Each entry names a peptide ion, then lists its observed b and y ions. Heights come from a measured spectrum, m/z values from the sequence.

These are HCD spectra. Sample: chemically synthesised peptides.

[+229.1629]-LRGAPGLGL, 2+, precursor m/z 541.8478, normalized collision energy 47
132.102|0.943 = y1
189.123|0.792 = y2
302.207|0.076 = y3
314.211|0.264 = b4++
343.254|0.377 = b1
359.229|0.019 = y4
362.737|0.321 = b5++
391.248|1.000 = b6++
447.790|0.151 = b7++
456.282|0.434 = y5
476.301|0.113 = b8++
499.355|0.208 = b2
527.319|0.019 = y6
556.377|0.132 = b3
627.414|0.189 = b4
724.467|0.151 = b5
740.441|0.076 = y8
781.488|0.736 = b6
894.572|0.038 = b7
951.594|0.038 = b8

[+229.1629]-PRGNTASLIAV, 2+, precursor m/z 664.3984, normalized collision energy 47
118.086|0.200 = y1
189.123|0.200 = y2
378.222|0.290 = b5++
413.740|0.600 = b6++
457.256|1.000 = b7++
483.324|0.070 = b2
513.798|0.140 = b8++
540.346|0.020 = b3
654.388|0.030 = b4
755.436|0.080 = b5
826.473|0.140 = b6
913.505|0.490 = b7
1026.589|0.120 = b8

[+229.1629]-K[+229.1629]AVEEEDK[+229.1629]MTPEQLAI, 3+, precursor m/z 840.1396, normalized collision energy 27
132.102|0.071 = y1
203.139|0.214 = y2
316.223|0.071 = y3
379.270|0.071 = b3++
443.792|0.071 = b4++
444.282|0.071 = y4
508.313|0.071 = b5++
572.834|0.071 = b6++
630.348|0.250 = b7++
670.377|0.286 = y6
771.425|0.071 = y7
808.977|0.179 = b8++
874.497|0.250 = b9++
925.021|1.000 = b10++
1038.068|0.286 = b12++
1102.098|0.464 = b13++
1158.640|0.214 = b14++
1194.158|0.071 = b15++
1259.723|0.071 = y9

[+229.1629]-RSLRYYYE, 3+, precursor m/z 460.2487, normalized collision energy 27
148.060|1.000 = y1
193.639|0.313 = b1++
237.155|0.156 = b2++
311.124|0.500 = y2
371.748|0.250 = b4++
453.280|0.156 = b5++
474.187|0.062 = y3
534.811|0.500 = b6++
616.343|0.563 = b7++
906.436|0.062 = y6
993.468|0.094 = y7

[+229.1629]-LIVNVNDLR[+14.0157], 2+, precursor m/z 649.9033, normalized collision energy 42
189.135|0.690 = y1
302.219|1.000 = y2
343.254|0.760 = b1
417.246|0.040 = y3
456.338|0.570 = b2
531.289|0.030 = y4
555.407|0.290 = b3
630.357|0.040 = y5
669.450|0.360 = b4
744.400|0.080 = y6
768.518|0.090 = b5
843.468|0.140 = y7
882.561|0.030 = b6
956.552|0.140 = y8
997.588|0.150 = b7
1110.672|0.010 = b8

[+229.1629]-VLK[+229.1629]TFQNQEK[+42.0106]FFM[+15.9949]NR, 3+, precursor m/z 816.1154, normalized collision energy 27
175.119|0.400 = y1
289.162|0.210 = y2
329.239|0.530 = b1
400.294|0.400 = b3++
436.197|0.180 = y3
442.323|0.280 = b2
450.818|0.380 = b4++
524.352|0.870 = b5++
583.266|0.180 = y4
588.381|0.830 = b6++
645.403|0.710 = b7++
700.325|0.070 = y10++
709.432|0.760 = b8++
730.334|0.270 = y5
773.953|1.000 = b9++
859.006|0.770 = b10++
900.440|0.250 = y6
932.540|0.390 = b11++
1003.012|0.100 = y13++
1029.482|0.150 = y7
1059.554|0.110 = y14++
1136.614|0.110 = b14++